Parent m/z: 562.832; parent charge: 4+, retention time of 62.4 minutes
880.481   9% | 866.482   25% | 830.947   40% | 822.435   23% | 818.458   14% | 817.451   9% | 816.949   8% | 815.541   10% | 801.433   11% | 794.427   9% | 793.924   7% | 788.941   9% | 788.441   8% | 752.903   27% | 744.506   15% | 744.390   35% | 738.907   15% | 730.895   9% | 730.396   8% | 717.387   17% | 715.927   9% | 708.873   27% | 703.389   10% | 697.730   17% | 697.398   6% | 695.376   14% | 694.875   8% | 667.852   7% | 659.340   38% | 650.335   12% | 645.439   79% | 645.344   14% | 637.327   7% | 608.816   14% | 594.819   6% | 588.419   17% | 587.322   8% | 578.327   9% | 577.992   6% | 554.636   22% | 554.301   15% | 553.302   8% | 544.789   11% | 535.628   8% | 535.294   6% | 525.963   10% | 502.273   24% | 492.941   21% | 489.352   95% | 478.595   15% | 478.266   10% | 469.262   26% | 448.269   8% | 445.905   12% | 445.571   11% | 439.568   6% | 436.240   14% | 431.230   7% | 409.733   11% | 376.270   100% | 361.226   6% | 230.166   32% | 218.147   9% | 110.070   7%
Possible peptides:
1. (tmt)-FAVRDMRQTVAVGVIK(tmt) - high
Chemical formula: C95[13C]8H176N26[15N]2O25S
Matched intensity: 71%
Backbone bonds with an ion: 10 of 15
Precursor neutral mass: 2247.299 Da
Annotation:
376.270: y1
489.352: y2
588.419: y3
645.439: y4
744.506: y5
815.541: y6
715.927: y11(2+)
448.269: b2
818.458: b5
409.733: b5(2+)
553.302: b7(2+)
667.852: b9(2+)
445.571: b9(3+)
717.387: b10(2+)
478.595: b10(3+)
752.903: b11(2+)
502.273: b11(3+)
535.294: b12(3+)
830.947: b13(2+)
554.301: b13(3+)
880.481: b14(2+)
587.322: b14(3+)
801.433: b5-17
544.789: b7-17(2+)
608.816: b8-17(2+)
659.340: b9-17(2+)
708.873: b10-17(2+)
744.390: b11-17(2+)
793.924: b12-17(2+)
822.435: b13-17(2+)
230.166: cleaved tag
445.905: b9(3+) M+1
535.628: b12(3+) M+1
554.636: b13(3+) M+1
794.427: b12-17(2+) M+1

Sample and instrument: The sample under study is from Mus musculus. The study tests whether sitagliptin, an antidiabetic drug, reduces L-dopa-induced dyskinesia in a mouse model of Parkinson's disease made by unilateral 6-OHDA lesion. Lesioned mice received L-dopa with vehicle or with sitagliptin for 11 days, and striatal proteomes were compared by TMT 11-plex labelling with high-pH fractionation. Experimental condition: run type: fraction series; material: striatum; mixed conditions: vehicle + L-dopa and sitagliptin + L-dopa; fraction: fraction 07. Enzymatic digestion was performed using trypsin. MS/MS on Orbitrap Exploris 240, fragmentation by HCD.